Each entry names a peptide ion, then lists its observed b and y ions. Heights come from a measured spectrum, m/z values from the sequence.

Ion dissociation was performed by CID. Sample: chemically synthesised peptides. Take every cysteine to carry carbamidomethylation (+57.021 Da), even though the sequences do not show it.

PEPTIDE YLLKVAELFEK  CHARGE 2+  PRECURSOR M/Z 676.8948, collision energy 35
276.155 5 y2
277.155 33 b2
309.205 1 b5++
390.239 12 b3
409.245 1 b7++
418.232 1 y7++
423.224 11 y3
465.787 1 b8++
482.279 11 y8++
518.334 10 b4
536.308 29 y4
538.821 49 y9++
539.321 49 b9++
595.363 14 y10++
617.402 26 b5
665.350 13 y5
688.439 8 b6
736.388 65 y6
817.482 19 b7
835.456 100 y7
930.566 17 b8
963.551 50 y8
1076.635 40 y9
1077.634 30 b9
1189.719 1 y10
1206.677 15 b10

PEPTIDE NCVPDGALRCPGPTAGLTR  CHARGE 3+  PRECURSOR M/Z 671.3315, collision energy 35
223.640 1 y4++
259.158 1 y5++
275.081 6 b2
276.167 1 y2
309.682 1 y6++
358.208 1 y7++
374.149 12 b3
389.251 1 y3
435.246 2 y9++
446.272 1 y4
471.202 1 b4
492.240 1 b9++
515.261 2 y10++
517.309 1 y5
572.255 2 b10++
593.311 2 y11++
618.357 4 y6
620.782 3 b11++
643.250 5 b6
649.292 9 b12++
649.854 11 y12++
685.372 1 y13++
697.819 1 b13++
713.883 5 y14++
714.288 5 b7
715.410 1 y7
748.343 2 b14++
771.396 4 y15++
772.431 2 y8
783.861 1 b15++
812.372 3 b16++
819.923 100 y16++
827.372 2 b8
868.914 2 b17++
869.457 24 y17++
869.484 24 y9
983.473 1 b9
1029.515 1 y10
1143.503 1 b10
1185.616 1 y11
1240.556 1 b11
1297.578 1 b12

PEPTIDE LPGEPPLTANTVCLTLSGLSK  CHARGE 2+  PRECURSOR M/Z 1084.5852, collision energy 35
347.229 1 y3
397.208 3 b4
404.250 1 y4
491.282 2 y5
494.261 1 b5
539.302 1 y10++
589.826 1 y11++
591.314 1 b6
604.366 2 y6
682.366 1 y13++
704.398 2 b7
705.414 5 y7
732.890 1 y14++
789.432 1 y15++
805.445 2 b8
818.498 2 y8
837.958 1 y16++
876.483 2 b9
886.485 100 y17++
978.529 5 y9
979.517 5 y19++
990.525 1 b10
1077.597 1 y10
1091.573 1 b11
1178.645 2 y11
1190.642 2 b12
1292.688 5 y12
1350.672 1 b13
1363.725 5 y13
1463.756 2 b14
1464.773 7 y14
1564.804 1 b15
1577.857 1 y15
1674.909 3 y16
1677.888 1 b16
1764.920 1 b17
1771.962 11 y17
1821.942 1 b18
1901.005 1 y18
1935.026 1 b19
1958.026 1 y19

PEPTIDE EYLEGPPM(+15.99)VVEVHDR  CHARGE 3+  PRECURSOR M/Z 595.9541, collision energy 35
175.119 1 y1
214.106 1 y3++
263.640 1 y4++
290.146 1 y2
293.113 2 b2
328.162 1 y5++
377.696 1 y6++
406.197 1 b3
427.205 1 y3
427.230 1 y7++
500.748 1 y8++
526.273 1 y4
535.240 3 b4
549.274 3 y9++
592.261 1 b5
626.311 100 y11++
655.316 1 y5
689.314 1 b6
690.832 28 y12++
747.375 16 y13++
748.858 1 b13++
754.384 1 y6
786.367 1 b7
806.372 1 b14++
828.906 1 y14++
853.453 1 y7
933.402 1 b8
1000.488 1 y8
1032.471 1 b9
1097.541 1 y9
1131.539 1 b10

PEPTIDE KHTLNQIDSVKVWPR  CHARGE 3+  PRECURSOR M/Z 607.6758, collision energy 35
175.119 1 y1
184.108 1 b3++
266.161 4 b2
272.172 4 y2
279.163 1 y4++
297.672 1 b5++
343.211 5 y5++
367.209 1 b3
392.745 1 y6++
418.243 2 b7++
436.261 32 y7++
458.251 19 y3
475.756 2 b8++
480.293 2 b4
493.775 9 y8++
519.272 3 b9++
550.317 48 y9++
557.319 26 y4
568.807 9 b10++
594.336 10 b5
614.346 1 y10++
632.854 2 b11++
671.367 11 y11++
682.388 6 b12++
685.414 24 y5
722.394 2 b6
727.909 29 y12++
775.428 4 b13++
778.433 100 y13++
784.483 5 y6
823.954 3 b14++
835.478 2 b7
846.963 73 y14++
871.515 5 y7
950.505 9 b8
986.542 10 y8
1037.537 1 b9
1099.626 3 y9
1136.606 3 b10
1227.684 1 y10
1264.701 1 b11
1341.727 1 y11
1363.769 1 b12
1454.811 1 y12

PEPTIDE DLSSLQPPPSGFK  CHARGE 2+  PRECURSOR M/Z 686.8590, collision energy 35
229.118 1 b2
294.181 1 y2
316.150 1 b3
351.203 1 y3
365.200 1 y7++
403.182 1 b4
438.235 1 y4
485.771 1 y9++
516.266 14 b5
529.287 1 y10++
535.287 1 y5
572.803 5 y11++
629.346 1 y12++
632.340 3 y6
644.325 53 b6
729.393 100 y7
741.378 2 b7
838.430 1 b8
857.452 15 y8
935.483 1 b9
970.536 2 y9
1022.515 1 b10
1057.568 2 y10
1079.537 1 b11
1144.600 1 y11
1226.605 1 b12